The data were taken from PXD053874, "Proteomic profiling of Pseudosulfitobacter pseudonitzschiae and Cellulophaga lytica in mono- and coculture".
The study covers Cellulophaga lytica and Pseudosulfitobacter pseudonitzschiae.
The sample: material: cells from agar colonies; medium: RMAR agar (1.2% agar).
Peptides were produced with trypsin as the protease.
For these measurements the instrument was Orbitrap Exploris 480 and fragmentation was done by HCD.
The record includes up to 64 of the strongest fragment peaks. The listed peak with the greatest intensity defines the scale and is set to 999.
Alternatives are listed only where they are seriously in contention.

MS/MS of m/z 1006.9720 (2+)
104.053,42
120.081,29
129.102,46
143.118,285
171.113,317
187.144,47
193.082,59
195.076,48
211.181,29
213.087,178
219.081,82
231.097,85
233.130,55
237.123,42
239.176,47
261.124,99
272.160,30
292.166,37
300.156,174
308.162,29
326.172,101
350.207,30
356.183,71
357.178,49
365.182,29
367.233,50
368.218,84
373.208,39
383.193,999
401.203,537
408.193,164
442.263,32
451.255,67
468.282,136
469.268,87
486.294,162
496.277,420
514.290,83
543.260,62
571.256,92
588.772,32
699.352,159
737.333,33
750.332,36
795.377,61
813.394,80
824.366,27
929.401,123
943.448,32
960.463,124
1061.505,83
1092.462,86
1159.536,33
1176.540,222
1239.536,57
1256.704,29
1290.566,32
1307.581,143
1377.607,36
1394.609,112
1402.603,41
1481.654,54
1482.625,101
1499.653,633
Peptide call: GIETIPYFYKNFTDMSS
Match probability: 99%
Chemical formula: C93H133N19O29S | Mass error: +2.8 ppm | Cleavages seen: 9 of 16 | Species: Cellulophaga lytica | Residues whose order the peaks leave open: G1-I2, K10-M15
Peak assignments:
| m/z | ion |
|---|---|
| 383.19 | b4-H2O |
| 1499.65 | y12 |
| 401.20 | b4 |
| 496.28 | b5-H2O |
| 171.11 | b2 |
| 143.12 | a2 |
| 213.09 | internal ET-H2O |
| 300.16 | b3 |
| 408.19 | internal PYF |
| 486.29 | a5 |
| 699.35 | internal PYFYK |
| 929.40 | y8 |
| 1482.63 | y12-NH3 |
| 261.12 | internal PY |
| 571.26 | internal PYFY |
| 1092.46 | y9 |
| 231.10 | internal ET |
| 514.29 | b5 |
| 219.08 | internal MS |
| 813.39 | internal PYFYKN |
| 193.08 | y2 |
| 1239.54 | y10 |
| 233.13 | internal PY-CO |
| 1481.65 | y12-H2O |
| 104.05 | immonium M |
| 1402.60 | y11 |
| 373.21 | a4 |
| 292.17 | internal YK |
| 750.33 | y12^2 |
| 272.16 | a3 |
| 120.08 | immonium F |